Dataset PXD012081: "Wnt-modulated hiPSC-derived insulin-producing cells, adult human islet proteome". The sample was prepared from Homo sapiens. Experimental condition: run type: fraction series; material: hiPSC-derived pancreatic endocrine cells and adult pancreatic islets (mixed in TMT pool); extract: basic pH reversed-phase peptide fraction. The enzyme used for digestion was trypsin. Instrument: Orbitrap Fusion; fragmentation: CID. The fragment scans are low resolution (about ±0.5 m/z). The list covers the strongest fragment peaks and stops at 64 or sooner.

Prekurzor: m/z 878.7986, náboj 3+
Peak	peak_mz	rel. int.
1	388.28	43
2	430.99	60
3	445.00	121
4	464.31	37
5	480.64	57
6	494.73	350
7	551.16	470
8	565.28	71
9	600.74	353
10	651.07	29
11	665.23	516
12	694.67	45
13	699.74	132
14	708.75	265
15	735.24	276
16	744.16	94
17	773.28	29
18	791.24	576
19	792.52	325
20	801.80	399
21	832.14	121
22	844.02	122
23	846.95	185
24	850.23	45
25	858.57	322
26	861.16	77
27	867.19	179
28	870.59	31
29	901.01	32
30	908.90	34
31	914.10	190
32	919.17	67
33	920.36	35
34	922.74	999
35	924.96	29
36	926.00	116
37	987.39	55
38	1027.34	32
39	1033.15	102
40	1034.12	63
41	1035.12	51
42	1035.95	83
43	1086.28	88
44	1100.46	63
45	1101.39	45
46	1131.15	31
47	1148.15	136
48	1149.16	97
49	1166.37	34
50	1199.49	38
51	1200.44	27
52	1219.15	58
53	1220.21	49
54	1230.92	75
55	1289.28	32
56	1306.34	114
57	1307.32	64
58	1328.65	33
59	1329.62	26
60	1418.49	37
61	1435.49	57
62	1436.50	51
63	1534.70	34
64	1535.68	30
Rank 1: (+229.16)-K(+229.16)TSLVIVESADNQPETC(+57.02)ER
Posterior probability: 99%
Could also be: n/a
Modifications: a TMT 6/10/11-plex tag on the N-terminus, a TMT 6/10/11-plex tag on K1 and carbamidomethylation on C17 | Elemental formula: C105[13C]8H190N28[15N]2O39S | Calculated mass: 2633.3736 Da | Error: +0.1 ppm | Explained intensity: 79% | Backbone bonds with an ion: 13 of 18 | From protein: Ankyrin-2 (ANK2, Q01484) | Protein positions: 3843-3861 | Protein's organism: Homo sapiens
Marked peaks: 922.74 [b13^2], 791.24 [y6], 665.23 [b8^2], 551.16 [b6^2], 801.80 [b11^2], 600.74 [b7^2], 494.73 [b5^2], 792.52 [b11-H2O^2], 858.57 [b12^2], 735.24 [b10-NH3^2 or b10-H2O^2], 708.75 [b9^2], 1148.15 [y9], 699.74 [b9-NH3^2 or b9-H2O^2], 445.00 [b4^2], 1306.34 [y11], 1033.15 [y8], 1149.16 [y9 M+1], 744.16 [b10^2], 1086.28 [b16^2], 1035.95 [b15^2], 919.17 [y7], 1307.32 [y11 M+1], 1034.12 [y8 M+1], 1100.46 [b6], 1219.15 [y10], 1435.49 [y12], 987.39 [b5], 1436.50 [y12 M+1], 1220.21 [y10 M+1], 1101.39 [b6 M+1], 388.28 [b3^2], 1199.49 [b7], 920.36 [y7 M+1], 1328.65 [b8], 1289.28 [y11-NH3], 773.28 [y6-H2O], 1200.44 [b7 M+1], 1329.62 [b8 M+1]